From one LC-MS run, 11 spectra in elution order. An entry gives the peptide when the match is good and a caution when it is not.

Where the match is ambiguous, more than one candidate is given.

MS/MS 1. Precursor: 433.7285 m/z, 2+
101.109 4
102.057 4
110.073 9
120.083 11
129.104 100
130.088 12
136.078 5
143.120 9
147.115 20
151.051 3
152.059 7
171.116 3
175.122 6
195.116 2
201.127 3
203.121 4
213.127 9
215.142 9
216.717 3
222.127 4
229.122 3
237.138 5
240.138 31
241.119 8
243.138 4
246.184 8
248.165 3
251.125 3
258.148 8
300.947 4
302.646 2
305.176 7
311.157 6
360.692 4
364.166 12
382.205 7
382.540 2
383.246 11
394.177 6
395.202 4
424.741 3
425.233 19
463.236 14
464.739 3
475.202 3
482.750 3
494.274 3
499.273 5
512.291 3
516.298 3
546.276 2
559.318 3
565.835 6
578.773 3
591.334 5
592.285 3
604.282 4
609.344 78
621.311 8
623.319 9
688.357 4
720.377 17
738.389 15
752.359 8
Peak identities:
101.109: Imm-K
102.057: Imm-E
129.104: y1-H2O
130.088: y1-NH3
147.115: y1
215.142: a2
243.138: b2
248.165: y2
395.202: y3
494.274: y4
559.318: y5-CH4SO
623.319: y5
688.357: y6-CH4SO
752.359: y6
Suggested sequence: IEEVM[Oxidation]TK as its M+1 isotope
Estimated probability: 90%
Monoisotopic mass: 864.4263 Da | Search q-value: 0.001

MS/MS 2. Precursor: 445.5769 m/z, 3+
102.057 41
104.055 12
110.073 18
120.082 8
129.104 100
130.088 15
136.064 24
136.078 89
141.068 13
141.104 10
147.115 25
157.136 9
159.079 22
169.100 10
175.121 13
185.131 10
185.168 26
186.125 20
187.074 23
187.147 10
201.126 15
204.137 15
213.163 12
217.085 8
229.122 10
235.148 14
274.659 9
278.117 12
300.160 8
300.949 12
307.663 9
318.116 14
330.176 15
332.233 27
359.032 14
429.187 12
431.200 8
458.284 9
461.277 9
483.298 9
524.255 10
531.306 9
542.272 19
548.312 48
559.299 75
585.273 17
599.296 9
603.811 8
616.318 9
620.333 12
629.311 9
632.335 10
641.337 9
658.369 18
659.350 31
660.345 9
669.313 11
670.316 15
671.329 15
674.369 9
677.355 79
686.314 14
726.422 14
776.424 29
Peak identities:
102.057: Imm-E
104.055: Imm-M
129.104: y1-H2O
130.088: y1-NH3
147.115: y1
274.659: y4++
300.160: internal-DAL
318.116: internal-MDA
330.176: y5-H2O++
332.233: y2
429.187: b4-NH3
431.200: internal-MDAL
461.277: y3
531.306: a5
542.272: b5-NH3
548.312: y4
559.299: b5
603.811: y10++
641.337: b6-NH3
658.369: b6
659.350: y5-H2O
677.355: y5
776.424: y6
Suggested sequence: KMDALVESEK[Carbamidomethyl]K
Estimated probability: 70%

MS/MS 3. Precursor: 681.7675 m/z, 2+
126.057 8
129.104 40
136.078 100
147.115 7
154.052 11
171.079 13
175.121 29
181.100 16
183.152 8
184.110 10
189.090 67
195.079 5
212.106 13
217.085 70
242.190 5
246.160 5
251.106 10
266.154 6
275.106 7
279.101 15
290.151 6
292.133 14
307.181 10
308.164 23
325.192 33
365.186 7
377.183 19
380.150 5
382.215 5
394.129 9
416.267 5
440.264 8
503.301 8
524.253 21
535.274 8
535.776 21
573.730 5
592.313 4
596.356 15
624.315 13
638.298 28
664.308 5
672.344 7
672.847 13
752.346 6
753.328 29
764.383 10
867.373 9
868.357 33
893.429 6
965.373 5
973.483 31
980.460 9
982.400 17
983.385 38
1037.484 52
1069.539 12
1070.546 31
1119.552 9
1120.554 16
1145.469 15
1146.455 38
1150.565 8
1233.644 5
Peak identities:
136.078: Imm-Y
175.121: y1
189.090: a2
217.085: b2
251.106: internal-YD-CO
279.101: internal-YD
290.151: y2
377.183: y3
380.150: b3
394.129: internal-YDD
524.253: y4
573.730: y9++
638.298: y5
753.328: y6
868.357: y7
965.373: y8-H2O
983.385: y8
1146.455: y9
Suggested sequence: SEYDDN[Deamidated]NFSDR
Estimated probability: 95%
Monoisotopic mass: 1361.5008 Da | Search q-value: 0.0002

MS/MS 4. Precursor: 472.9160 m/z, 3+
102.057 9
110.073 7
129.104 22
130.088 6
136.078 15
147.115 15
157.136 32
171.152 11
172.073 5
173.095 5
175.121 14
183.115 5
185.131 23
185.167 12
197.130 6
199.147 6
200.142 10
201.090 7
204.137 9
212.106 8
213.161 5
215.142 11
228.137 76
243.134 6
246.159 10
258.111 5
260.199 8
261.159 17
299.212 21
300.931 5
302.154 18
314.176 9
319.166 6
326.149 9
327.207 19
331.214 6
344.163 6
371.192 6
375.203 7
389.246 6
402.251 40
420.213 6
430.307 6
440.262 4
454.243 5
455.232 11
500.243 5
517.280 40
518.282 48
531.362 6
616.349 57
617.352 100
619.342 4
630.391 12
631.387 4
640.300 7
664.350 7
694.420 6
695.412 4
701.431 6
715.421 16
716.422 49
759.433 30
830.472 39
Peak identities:
102.057: Imm-E
110.073: Imm-H
129.104: y1-H2O
130.088: y1-NH3
136.078: Imm-Y
147.115: y1
204.137: y2
319.166: y3
420.213: y4
640.300: y6
664.350: b6
Suggested sequence: LGEHLNIGYTN[Deamidated]GK
Estimated probability: 85%
Monoisotopic mass: 1415.7045 Da | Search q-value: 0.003

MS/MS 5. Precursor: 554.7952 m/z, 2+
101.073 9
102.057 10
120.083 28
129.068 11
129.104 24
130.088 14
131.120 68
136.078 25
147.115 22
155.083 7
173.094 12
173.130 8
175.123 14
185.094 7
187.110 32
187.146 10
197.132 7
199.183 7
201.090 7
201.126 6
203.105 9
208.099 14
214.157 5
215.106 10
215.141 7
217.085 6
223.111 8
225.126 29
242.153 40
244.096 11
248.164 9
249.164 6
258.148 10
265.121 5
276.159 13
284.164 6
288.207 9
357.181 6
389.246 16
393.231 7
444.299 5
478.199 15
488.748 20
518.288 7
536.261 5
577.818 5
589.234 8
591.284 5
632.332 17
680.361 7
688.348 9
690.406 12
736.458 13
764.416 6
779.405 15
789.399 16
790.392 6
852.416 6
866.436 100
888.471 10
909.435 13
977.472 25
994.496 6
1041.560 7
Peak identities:
101.073: Imm-Q
102.057: Imm-E
120.083: Imm-F
129.104: y1-H2O
130.088: y1-NH3
147.115: y1
214.157: a2
225.126: b2-NH3
242.153: b2
244.096: internal-NE
258.148: y2-H2O
276.159: y2
357.181: internal-NEL
389.246: y3
478.199: internal-SFNE
488.748: y8-H2O++
518.288: y4
632.332: y5
779.405: y6
866.436: y7
977.472: y8-NH3
994.496: y8
Suggested sequence: LQSFNELEK as its M+1 isotope
Estimated probability: 99%
Monoisotopic mass: 1106.5608 Da | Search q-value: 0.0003

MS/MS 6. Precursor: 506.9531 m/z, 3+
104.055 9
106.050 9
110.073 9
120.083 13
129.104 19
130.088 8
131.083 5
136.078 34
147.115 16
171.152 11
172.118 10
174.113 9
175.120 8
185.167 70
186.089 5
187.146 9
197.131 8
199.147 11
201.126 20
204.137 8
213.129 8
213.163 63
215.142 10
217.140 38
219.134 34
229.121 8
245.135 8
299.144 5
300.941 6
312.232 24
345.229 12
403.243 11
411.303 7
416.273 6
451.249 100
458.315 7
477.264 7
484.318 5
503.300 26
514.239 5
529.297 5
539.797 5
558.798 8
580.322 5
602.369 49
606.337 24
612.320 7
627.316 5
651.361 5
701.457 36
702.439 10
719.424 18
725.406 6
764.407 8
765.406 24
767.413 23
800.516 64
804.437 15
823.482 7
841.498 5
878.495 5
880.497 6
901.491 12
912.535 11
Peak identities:
130.088: y1-NH3
147.115: y1
529.297: b5
606.337: y5
719.424: y6
Suggested sequence: KTAN[Deamidated]IGDVIVC[Carbamidomethyl]TVK
Estimated probability: 40%

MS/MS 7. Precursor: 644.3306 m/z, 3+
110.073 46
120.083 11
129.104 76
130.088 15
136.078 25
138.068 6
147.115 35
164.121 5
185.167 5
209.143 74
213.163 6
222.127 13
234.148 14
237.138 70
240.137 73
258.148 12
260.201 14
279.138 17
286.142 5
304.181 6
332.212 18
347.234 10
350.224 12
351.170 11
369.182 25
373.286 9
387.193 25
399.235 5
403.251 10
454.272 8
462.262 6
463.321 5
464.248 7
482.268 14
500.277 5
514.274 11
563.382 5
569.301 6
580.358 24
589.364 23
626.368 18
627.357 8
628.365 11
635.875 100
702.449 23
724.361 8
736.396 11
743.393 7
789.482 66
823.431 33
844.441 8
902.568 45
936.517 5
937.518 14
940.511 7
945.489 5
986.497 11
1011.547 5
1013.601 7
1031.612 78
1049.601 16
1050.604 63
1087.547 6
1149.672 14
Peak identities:
120.083: Imm-F
129.104: y1-H2O
130.088: y1-NH3
136.078: Imm-Y
147.115: y1
304.181: b2
403.251: b3
464.248: b8-H2O++
628.365: b5
736.396: y6
743.393: b6
823.431: y7
844.441: b7
945.489: b8
986.497: y8
1087.547: y9
Suggested sequence: FRVPQN[Deamidated]TTYSFDDLVK
Estimated probability: 90%
Monoisotopic mass: 1929.9472 Da | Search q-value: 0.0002

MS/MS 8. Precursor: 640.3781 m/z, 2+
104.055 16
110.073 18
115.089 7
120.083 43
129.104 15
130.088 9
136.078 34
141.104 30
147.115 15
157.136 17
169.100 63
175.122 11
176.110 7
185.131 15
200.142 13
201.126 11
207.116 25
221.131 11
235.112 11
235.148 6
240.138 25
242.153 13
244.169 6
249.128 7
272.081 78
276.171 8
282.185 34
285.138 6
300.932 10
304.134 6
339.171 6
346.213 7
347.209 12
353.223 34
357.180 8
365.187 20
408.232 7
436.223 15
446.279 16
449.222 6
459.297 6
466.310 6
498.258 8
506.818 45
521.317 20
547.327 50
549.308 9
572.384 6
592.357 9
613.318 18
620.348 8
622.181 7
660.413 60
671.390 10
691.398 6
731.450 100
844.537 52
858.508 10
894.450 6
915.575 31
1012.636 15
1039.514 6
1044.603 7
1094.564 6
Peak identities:
175.122: y1
240.138: a3
276.171: y2
282.185: internal-IPA
347.209: y3
353.223: internal-PALA
365.187: b4
408.232: a5
436.223: b5
446.279: y4
466.310: internal-PALAI
506.818: y10++
521.317: a6
547.327: y5
549.308: b6
592.357: a7
620.348: b7
660.413: y6
731.450: y7
844.537: y8
915.575: y9
1012.636: y10
Suggested sequence: N[Ammonia-loss]GIPALAITVATR
Estimated probability: 70%

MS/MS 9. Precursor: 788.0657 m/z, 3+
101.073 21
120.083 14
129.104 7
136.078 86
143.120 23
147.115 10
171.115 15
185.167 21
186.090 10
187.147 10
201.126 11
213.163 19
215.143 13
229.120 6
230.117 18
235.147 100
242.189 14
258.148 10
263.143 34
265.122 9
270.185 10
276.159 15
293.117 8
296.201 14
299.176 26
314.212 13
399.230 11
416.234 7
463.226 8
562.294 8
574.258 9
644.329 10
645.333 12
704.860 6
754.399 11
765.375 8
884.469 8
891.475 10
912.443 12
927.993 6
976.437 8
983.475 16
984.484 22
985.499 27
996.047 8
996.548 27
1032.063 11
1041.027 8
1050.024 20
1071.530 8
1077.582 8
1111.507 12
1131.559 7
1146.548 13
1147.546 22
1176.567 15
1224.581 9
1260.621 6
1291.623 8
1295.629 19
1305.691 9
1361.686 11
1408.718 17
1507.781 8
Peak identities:
120.083: Imm-F
129.104: y1-H2O
136.078: Imm-Y
147.115: y1
185.167: internal-LV-CO
213.163: internal-LV
235.147: a2
258.148: y2-H2O
263.143: b2
265.122: internal-YE-CO
276.159: y2
293.117: internal-YE
299.176: internal-ALN
463.226: internal-N[Deamidated]SFL
704.860: y12++
754.399: y13++
884.469: y15++
927.993: y16++
985.499: y17++
1041.027: y18-H2O++
1050.024: y18++
1111.507: y9
1131.559: y19++
1224.581: y10
1295.629: y11
1408.718: y12
1507.781: y13
Suggested sequence: VYEN[Deamidated]SFLVIALNSDKEFDEK as its M+1 isotope
Estimated probability: 90%
Monoisotopic mass: 2360.1424 Da

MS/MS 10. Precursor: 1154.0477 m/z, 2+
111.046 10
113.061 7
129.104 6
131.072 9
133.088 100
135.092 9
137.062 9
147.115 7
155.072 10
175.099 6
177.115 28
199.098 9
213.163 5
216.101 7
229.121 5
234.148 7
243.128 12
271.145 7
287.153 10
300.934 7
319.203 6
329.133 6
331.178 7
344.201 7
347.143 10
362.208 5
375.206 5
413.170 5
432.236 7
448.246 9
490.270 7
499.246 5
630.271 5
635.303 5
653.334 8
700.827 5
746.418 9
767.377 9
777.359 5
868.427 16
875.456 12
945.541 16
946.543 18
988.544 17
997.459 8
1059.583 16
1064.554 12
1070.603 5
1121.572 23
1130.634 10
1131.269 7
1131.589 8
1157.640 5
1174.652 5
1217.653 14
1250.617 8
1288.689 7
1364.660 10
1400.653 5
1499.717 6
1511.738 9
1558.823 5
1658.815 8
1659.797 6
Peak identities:
129.104: y1-H2O
147.115: y1
216.101: b3
234.148: y2
329.133: b4-H2O
344.201: y3-H2O
347.143: b4
362.208: y3
490.270: y4
653.334: y5
767.377: y6
777.359: b8-H2O
868.427: y7
1064.554: y9
1121.572: y10
1250.617: y11
1364.660: y12
1511.738: y13
1658.815: y14
Suggested sequence: AGSMIGMFFNEGPVTNYQQSK as its M+1 isotope
Estimated probability: 99%
Monoisotopic mass: 2305.0507 Da | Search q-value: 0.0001

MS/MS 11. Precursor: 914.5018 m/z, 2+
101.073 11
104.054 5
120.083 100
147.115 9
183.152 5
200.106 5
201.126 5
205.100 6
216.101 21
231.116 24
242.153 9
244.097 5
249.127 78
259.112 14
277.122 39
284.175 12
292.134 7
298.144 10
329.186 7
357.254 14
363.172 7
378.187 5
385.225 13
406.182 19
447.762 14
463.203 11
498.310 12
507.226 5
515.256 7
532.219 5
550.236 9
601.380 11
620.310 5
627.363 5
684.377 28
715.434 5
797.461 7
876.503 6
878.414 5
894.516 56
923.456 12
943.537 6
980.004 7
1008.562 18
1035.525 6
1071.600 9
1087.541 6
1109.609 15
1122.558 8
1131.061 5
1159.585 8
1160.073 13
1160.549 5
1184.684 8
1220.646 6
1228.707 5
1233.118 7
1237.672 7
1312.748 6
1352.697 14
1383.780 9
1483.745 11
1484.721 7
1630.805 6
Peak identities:
101.073: Imm-Q
120.083: Imm-F
147.115: y1
298.144: b3-H2O
329.186: internal-SLQ
357.254: y3
515.256: b5
601.380: y5
943.537: y8
1071.600: y9
1184.684: y10
1312.748: y11
1383.780: y12
Suggested sequence: DSLQAQLQDLNPFPLK as its M+1 isotope
Estimated probability: 95%
Monoisotopic mass: 1825.9574 Da | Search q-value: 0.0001

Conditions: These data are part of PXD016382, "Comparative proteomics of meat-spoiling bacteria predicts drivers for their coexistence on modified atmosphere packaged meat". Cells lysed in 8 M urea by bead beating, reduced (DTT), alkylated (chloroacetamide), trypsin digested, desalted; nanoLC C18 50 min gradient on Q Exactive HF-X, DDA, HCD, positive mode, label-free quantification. Sample conditions: material: bacterial cells; medium: meat simulation medium; time: exponential growth phase. The protein sample was treated with trypsin for digestion. The fragmentation method was HCD, and the measurements were made on Q Exactive HF-X.